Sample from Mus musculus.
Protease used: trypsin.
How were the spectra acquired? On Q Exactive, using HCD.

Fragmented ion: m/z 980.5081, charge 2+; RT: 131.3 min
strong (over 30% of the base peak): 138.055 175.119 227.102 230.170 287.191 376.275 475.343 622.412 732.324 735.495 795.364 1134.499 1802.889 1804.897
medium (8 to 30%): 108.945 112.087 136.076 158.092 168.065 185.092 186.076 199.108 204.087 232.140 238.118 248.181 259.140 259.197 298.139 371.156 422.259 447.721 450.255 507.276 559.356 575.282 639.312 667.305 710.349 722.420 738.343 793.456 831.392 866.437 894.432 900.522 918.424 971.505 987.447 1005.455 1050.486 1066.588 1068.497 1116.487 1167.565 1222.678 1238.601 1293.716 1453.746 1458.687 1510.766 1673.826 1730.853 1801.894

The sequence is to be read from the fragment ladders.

The neutral mass calculated from the precursor m/z 980.5081 and charge 2+ is 1959.002 Da.

In the y series, reading runs from the C-terminus and begins at water plus a proton (19.018):
y1 175.119: +156.101 = R
y ion 559.356: +384.237 = an unresolved gap
y ion 722.420: +163.064 = Y
y ion 793.456: +71.036 = A
y ion 1066.588: +273.132 = a gap consistent with C(+57.02) + L/I
y ion 1222.678: +156.090 = a gap consistent with R, or G + V
y ion 1293.716: +71.038 = A
y ion 1453.746: +160.030 = C(+57.02)
y ion 1510.766: +57.020 = G
y ion 1673.826: +163.060 = Y
Subtract the last y ion from the whole peptide (MH+): 286.18 = G with the terminal +229.16

Starting from a proton (1.007), the b series reads from the N-terminus:
b1 287.191: +286.184 = G with the terminal +229.16
b2 450.255: +163.064 = Y
b3 507.276: +57.021 = G
b4 667.305: +160.029 = C(+57.02)
b5 738.343: +71.038 = A
b6 795.364: +57.021 = G
b7 894.432: +99.068 = V
b9 1068.497: +174.065 = a gap consistent with S + S
b10 1167.565: +99.068 = V
b11 1238.601: +71.036 = A
b13 1458.687: +220.086 = a gap consistent with G + Y

Between the cleavages of b 1458.687 and y 559.356, by the precursor mass: 57.03 = G
Between the cleavages of b 1458.687 and y 175.119, by the precursor mass: 327.21 = an unresolved gap

Putting the steps together: (tmt)-GYGC(cam)AGV<gap 174.065>VAYG<gap 327.21>R. This is not a full sequence.

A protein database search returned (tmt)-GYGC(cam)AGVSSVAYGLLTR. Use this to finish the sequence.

174.065 = SS (calculated 174.064)
327.21 = LLT (calculated 327.216)
The peptide's calculated mass is 1959.009 Da.

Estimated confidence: secure, 99%
Ions assigned:
m/z 112.087: immonium R-NH3
m/z 136.076: immonium Y
m/z 158.092: y1-NH3
m/z 175.119: y1
m/z 230.170: cleaved tag
m/z 259.140: y2-NH3
m/z 259.197: a1
m/z 287.191: b1
m/z 422.259: a2
m/z 450.255: b2
m/z 507.276: b3
m/z 559.356: y5
m/z 639.312: a4
m/z 667.305: b4
m/z 710.349: a5
m/z 722.420: y6
m/z 738.343: b5
m/z 793.456: y7
m/z 795.364: b6
m/z 866.437: a7
m/z 894.432: b7
m/z 971.505: prec-H2O^2
m/z 1050.486: b9-H2O
m/z 1066.588: y10
m/z 1068.497: b9
m/z 1167.565: b10
m/z 1222.678: y12
m/z 1238.601: b11
m/z 1293.716: y13
m/z 1453.746: y14
m/z 1458.687: b13
m/z 1510.766: y15
m/z 1673.826: y16